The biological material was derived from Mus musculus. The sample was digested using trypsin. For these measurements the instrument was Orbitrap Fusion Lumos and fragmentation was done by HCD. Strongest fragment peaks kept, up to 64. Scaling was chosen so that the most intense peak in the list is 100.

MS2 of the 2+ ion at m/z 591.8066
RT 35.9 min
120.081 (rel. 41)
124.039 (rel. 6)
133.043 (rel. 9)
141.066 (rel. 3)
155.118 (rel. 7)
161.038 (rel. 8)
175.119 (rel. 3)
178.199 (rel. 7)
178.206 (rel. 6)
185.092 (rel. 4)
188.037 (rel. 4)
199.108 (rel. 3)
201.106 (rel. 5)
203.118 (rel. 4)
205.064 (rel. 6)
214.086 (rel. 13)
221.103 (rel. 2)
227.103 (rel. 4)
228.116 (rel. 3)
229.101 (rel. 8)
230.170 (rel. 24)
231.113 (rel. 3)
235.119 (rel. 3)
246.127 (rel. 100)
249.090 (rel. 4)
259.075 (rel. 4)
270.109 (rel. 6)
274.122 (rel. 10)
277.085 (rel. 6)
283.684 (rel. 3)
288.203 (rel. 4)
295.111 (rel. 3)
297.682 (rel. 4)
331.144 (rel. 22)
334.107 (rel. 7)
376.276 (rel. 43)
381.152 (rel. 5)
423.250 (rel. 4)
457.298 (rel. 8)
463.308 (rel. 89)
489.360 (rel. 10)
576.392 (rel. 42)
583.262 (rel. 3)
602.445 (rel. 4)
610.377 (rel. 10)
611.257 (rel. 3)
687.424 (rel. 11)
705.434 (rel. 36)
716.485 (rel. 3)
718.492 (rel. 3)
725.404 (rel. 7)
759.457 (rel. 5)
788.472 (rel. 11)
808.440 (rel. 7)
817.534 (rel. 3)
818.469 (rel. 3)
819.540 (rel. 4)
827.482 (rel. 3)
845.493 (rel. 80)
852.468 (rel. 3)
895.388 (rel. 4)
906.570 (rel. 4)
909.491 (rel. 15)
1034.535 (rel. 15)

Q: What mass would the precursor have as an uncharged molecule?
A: The calculation (m/z − 1.00728) × 2 returns 1181.599 Da.

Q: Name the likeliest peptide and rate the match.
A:
1. C(+57.02)IGM(+15.99)ELSK(+229.16), probability 0.99

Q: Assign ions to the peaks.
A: a_2 at 246.127; y_2 at 463.308; y_6-64 at 845.493; y_1 at 376.276; y_3 at 576.392; y_4 at 705.434; tag ion at 230.170; b_3 at 331.144; y_6 at 909.491; y_5-64 at 788.472; y_4-18 at 687.424; b_2 at 274.122; a_1 at 133.043; int GM(+15.99)E at 334.107; int M(+15.99)E at 277.085; int GM(+15.99) at 205.064; int M(+15.99)E-28 at 249.090; int M(+15.99)E-18 at 259.075; y_5 at 852.468

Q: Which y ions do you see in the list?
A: y1, y2, y3, y4, y5 and y6.

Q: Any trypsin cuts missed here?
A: None present.

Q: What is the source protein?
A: Oxysterol-binding protein-related protein 1 (Osbpl1a, Q91XL9), residues 556 to 563.

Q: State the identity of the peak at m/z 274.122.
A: The peak at m/z 274.122 comes from b_2, that is, the first 2 residues (CI), charge 1+.